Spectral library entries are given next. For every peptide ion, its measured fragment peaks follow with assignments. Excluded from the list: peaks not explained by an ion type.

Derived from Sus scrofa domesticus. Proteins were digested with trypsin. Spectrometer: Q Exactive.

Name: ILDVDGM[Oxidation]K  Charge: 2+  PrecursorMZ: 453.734
129.102,"1.00" (y1-18)
130.086,"0.19" (y1-17)
147.113,"0.26" (y1)
199.180,"0.77" (a2)
227.175,"0.13" (b2)
230.150,"0.05" (y2-64)
287.171,"0.23" (y3-64)
351.169,"0.23" (y3)
387.151,"0.07" (int. DVDG)
402.199,"0.15" (y4-64)
466.196,"0.09" (y4)
501.265,"0.24" (y5-64)
565.264,"0.08" (y5)
616.292,"0.53" (y6-64)
680.290,"0.32" (y6)
729.376,"0.25" (y7-64)
793.374,"0.15" (y7)
Estimated confidence: 0.99

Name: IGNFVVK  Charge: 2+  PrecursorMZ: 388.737
120.081,"0.61" (Imm-F)
129.102,"0.80" (y1-18)
130.086,"0.25" (y1-17)
143.118,"0.27" (a2)
147.112,"0.46" (y1)
171.112,"0.18" (b2)
246.181,"0.47" (y2)
285.154,"0.05" (b3)
319.139,"0.95" (int. GNF)
345.248,"0.08" (y3)
361.187,"0.18" (int. NFV)
418.207,"0.52" (int. GNFV)
492.318,"0.06" (y4)
606.362,"0.07" (y5)
646.352,"0.05" (y6-17)
663.381,"1.00" (y6)
Estimated confidence: 0.99

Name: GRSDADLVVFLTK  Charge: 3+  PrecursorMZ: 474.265
120.081,"0.34" (Imm-F)
129.102,"0.27" (y1-18)
130.086,"0.09" (y1-17)
147.113,"0.19" (y1)
171.149,"0.06" (int. VV-28)
187.143,"0.03" (int. LT-28)
197.104,"0.02" (b2-17)
199.144,"0.05" (int. VV)
215.139,"0.08" (int. LT)
219.150,"0.09" (int. VF-28)
230.149,"0.08" (y2-18)
233.165,"0.08" (int. FL-28)
247.145,"0.16" (int. VF)
248.160,"0.30" (y2)
261.159,"0.05" (int. FL)
346.213,"0.05" (int. VVF)
360.228,"0.03" (int. VFL)
361.244,"0.13" (y3)
362.207,"0.02" (int. FLT)
416.188,"0.10" (b4)
487.223,"0.09" (b5)
508.313,"0.23" (y4)
602.252,"1.00" (b6)
607.378,"0.24" (y5)
687.344,"0.03" (a7)
706.451,"0.11" (y6)
715.336,"0.40" (b7)
786.405,"0.07" (a8)
814.402,"0.09" (b8)
Estimated confidence: 0.99

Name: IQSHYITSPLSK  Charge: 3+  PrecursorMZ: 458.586
101.071,"0.06" (Imm-Q)
110.072,"0.62" (Imm-H)
129.102,"0.80" (y1-18)
130.086,"0.42" (y1-17)
136.076,"0.83" (Imm-Y)
147.113,"0.39" (y1)
183.149,"0.10" (int. PL-28)
185.091,"0.07" (int. SP)
197.103,"0.16" (int. SH-28)
201.123,"0.09" (int. LS)
211.144,"0.10" (int. PL)
215.137,"0.06" (int. IT)
216.135,"0.22" (y2-18)
225.099,"0.71" (int. SH)
225.121,"0.10" (b2-17)
234.144,"1.00" (y2)
242.149,"0.09" (b2)
280.165,"0.07" (int. SPL-18)
298.175,"0.23" (int. SPL)
301.128,"0.17" (int. HY)
335.145,"0.09" (int. QSH-18)
347.227,"0.17" (y3)
353.157,"0.21" (int. QSH)
388.163,"0.32" (int. SHY)
426.272,"0.07" (y4-18)
444.281,"0.96" (y4)
448.230,"0.06" (b4-18)
466.239,"0.25" (b4)
523.288,"0.19" (y9^2)
531.313,"0.28" (y5)
566.803,"0.09" (y10^2)
601.306,"0.25" (a5)
612.273,"0.18" (b5-17)
621.825,"0.19" (y11-18^2)
622.321,"0.37" (y11-17^2)
629.301,"0.27" (b5)
630.834,"0.06" (y11^2)
632.359,"0.55" (y6)
745.444,"0.45" (y7)
908.509,"0.61" (y8)
Estimated confidence: 0.99

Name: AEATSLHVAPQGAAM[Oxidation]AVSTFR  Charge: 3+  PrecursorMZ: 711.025
101.071,"0.13" (Imm-Q)
102.055,"0.20" (Imm-E)
110.072,"0.32" (Imm-H)
120.081,"0.24" (Imm-F)
129.066,"0.08" (int. GA)
173.092,"0.59" (a2)
175.119,"0.23" (y1)
201.087,"0.66" (b2)
219.080,"0.14" (int. AM[Oxidation])
226.118,"0.26" (int. PQ)
258.145,"0.08" (int. AVS)
268.165,"0.10" (int. VAP)
272.125,"0.11" (b3)
283.140,"0.19" (int. PQG)
290.118,"0.09" (int. AAM[Oxidation])
308.170,"0.09" (int. HVA)
354.177,"0.10" (int. APQG)
423.234,"0.12" (y3)
510.266,"0.78" (y4)
573.290,"0.09" (b6)
581.795,"0.32" (b12^2)
594.311,"0.10" (y12-64^2)
609.336,"0.77" (y5)
617.313,"0.18" (b13^2)
626.306,"0.08" (y12^2)
680.372,"1.00" (y6)
763.408,"0.48" (y7-64)
791.399,"0.09" (b8-18)
809.412,"0.33" (b8)
827.408,"0.27" (y7)
834.445,"0.44" (y8-64)
880.451,"0.59" (b9)
898.440,"0.19" (y8)
905.487,"0.12" (y9-64)
962.503,"0.37" (y10-64)
1026.503,"0.19" (y10)
1162.580,"0.10" (b12)
1187.616,"0.19" (y12-64)
1233.616,"0.08" (b13)
1251.615,"0.12" (y12)
1258.645,"0.15" (y13-64)
1322.656,"0.09" (y13)
Estimated confidence: 0.99